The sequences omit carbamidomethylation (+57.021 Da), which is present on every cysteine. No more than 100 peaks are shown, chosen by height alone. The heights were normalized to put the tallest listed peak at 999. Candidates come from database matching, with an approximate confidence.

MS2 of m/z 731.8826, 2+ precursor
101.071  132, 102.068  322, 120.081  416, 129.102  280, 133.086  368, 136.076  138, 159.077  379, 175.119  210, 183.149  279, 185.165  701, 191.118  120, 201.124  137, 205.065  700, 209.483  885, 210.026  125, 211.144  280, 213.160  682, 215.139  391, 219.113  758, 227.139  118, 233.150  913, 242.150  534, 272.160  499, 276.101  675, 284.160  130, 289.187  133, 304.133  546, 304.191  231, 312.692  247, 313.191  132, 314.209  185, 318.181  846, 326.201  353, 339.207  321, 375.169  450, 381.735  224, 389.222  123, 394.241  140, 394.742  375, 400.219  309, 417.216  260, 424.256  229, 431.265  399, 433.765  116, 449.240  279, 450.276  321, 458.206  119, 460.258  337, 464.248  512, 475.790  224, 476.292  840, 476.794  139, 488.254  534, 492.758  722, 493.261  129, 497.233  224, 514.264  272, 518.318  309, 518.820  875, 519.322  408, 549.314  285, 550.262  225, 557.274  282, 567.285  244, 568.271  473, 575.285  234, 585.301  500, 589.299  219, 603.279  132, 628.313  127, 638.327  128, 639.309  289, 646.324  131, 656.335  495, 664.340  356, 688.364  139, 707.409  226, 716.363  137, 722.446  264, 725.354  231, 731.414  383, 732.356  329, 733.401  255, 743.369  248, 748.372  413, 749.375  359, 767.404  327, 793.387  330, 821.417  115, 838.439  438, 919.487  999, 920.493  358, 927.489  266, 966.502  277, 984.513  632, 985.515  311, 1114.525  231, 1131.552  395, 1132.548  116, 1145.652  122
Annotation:
233.150 y2
159.077 b2
272.160 b3
400.219 b4
514.264 b5
585.301 b6
656.335 b7
743.369 b8
927.489 b10
984.513 b11
1131.552 b12
215.139 y2-H2O
314.209 y3-H2O
589.299 y6-H2O
497.233 b5-NH3
567.285 b6-H2O
568.271 b6-NH3
638.327 b7-H2O
639.309 b7-NH3
725.354 b8-H2O
838.439 b9-H2O
966.502 b11-H2O
1114.525 b12-NH3
242.150 internal-IAG
276.101 internal-AGM[+15.9949]
304.133 internal-GM[+15.9949]V
375.169 internal-AGM[+15.9949]V
417.216 internal-GM[+15.9949]VL
101.071 immonium Q
985.515 b11 13C
1132.548 b12 13C
Best match: SALQNAASIAGM[+15.9949]VLT
Conf.: very strong
Modifications: oxidation on M12
Monoisotopic mass: 1461.7497 Da
Precursor mass error: +0.6 ppm
Bond coverage: 11 of 14
Peptide ends: one end was not made by the enzyme
Order not shown by the fragments: S1-A2, I9-A10, L14-T15

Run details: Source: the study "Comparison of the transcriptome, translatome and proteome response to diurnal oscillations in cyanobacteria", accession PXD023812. Taxon: Synechocystis sp. PCC 6803 substr. GT-I. Proteins were digested with trypsin. Measured on Q Exactive HF (HCD).